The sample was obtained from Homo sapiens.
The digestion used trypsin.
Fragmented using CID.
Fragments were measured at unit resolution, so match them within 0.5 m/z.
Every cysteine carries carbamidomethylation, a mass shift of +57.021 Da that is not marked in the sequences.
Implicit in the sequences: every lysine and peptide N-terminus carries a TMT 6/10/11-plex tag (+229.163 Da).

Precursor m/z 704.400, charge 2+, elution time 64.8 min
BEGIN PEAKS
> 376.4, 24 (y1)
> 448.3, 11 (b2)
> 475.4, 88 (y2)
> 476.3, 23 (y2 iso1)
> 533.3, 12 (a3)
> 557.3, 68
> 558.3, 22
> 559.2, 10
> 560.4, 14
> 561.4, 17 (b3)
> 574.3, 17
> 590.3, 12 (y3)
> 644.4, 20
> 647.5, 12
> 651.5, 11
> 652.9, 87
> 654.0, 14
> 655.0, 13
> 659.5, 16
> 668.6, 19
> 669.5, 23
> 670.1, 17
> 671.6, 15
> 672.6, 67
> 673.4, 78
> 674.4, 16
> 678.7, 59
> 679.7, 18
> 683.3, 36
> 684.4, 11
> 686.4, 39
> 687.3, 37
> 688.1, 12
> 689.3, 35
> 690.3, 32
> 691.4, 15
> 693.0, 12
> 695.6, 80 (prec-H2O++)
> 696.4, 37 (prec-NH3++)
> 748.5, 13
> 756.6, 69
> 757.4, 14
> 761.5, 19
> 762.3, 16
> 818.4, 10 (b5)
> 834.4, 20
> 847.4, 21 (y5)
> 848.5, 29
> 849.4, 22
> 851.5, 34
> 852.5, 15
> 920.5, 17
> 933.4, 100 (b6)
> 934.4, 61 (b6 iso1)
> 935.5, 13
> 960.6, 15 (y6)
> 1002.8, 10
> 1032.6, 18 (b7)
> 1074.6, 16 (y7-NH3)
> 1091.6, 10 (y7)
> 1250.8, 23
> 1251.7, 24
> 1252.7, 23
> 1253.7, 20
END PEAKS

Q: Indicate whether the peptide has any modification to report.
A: No, nothing to report.

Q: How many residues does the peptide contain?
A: It has 8 residues.

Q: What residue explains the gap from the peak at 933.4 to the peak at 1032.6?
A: The match is valine (V): gap 99.2, residue mass 99.1.

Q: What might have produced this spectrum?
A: SMIEQDVK [very likely, 90%]; else SLMEQDVK [long shot, 10%]
Another sequence also explains some of the peaks.

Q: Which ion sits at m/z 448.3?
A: For m/z 448.3, the assignment is b2: the first 2 residues (SM), charge 1+.

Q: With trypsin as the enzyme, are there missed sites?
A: Missed cleavages: none.

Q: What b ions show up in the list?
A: b2, b3, b5, b6 and b7.

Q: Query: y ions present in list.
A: y1, y2, y3, y5, y6 and y7.